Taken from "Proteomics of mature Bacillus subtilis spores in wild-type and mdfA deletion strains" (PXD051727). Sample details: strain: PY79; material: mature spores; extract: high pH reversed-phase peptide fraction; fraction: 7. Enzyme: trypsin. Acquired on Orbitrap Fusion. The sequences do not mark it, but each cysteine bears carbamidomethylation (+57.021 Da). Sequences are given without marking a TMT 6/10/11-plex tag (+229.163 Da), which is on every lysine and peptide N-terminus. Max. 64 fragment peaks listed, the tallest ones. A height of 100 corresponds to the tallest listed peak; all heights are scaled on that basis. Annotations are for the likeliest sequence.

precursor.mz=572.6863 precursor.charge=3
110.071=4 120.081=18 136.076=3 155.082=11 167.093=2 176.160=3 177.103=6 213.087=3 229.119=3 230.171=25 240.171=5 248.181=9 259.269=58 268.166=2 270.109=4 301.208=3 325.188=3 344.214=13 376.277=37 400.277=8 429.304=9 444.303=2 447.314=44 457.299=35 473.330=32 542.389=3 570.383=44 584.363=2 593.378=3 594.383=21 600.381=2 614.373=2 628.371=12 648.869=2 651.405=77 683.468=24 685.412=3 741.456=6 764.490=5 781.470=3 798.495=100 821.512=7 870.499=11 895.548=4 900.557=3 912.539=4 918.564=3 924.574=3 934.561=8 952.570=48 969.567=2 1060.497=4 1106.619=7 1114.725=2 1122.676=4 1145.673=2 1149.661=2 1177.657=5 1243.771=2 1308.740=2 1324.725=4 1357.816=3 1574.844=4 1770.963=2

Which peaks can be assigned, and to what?
y1 (376.277), y2 (447.314), y3 (594.383), y4 (651.405), y5 (764.490), y6 (821.512), y7 (918.564), b1 (344.214), b2 (457.299), b3 (570.383), b4 (683.468), b5 (798.495), b6 (895.548), b7 (952.570), b9 (1122.676), b5-NH3 (781.470), b7-H2O (934.561), a2 (429.304), a3 (542.389), a7 (924.574), int PG (155.082), int DP (213.087), int LD (229.119), int PGI (268.166), int DPG (270.109), int PGIG (325.188), imm. F (120.081), whole tag (230.171)

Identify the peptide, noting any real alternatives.
NIILDPGIGFAK
Posterior probability: 99%

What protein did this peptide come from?
Dihydropteroate synthase (sul, P28822), residues 185 to 196.

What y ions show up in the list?
y1, y2, y3, y4, y5, y6 and y7.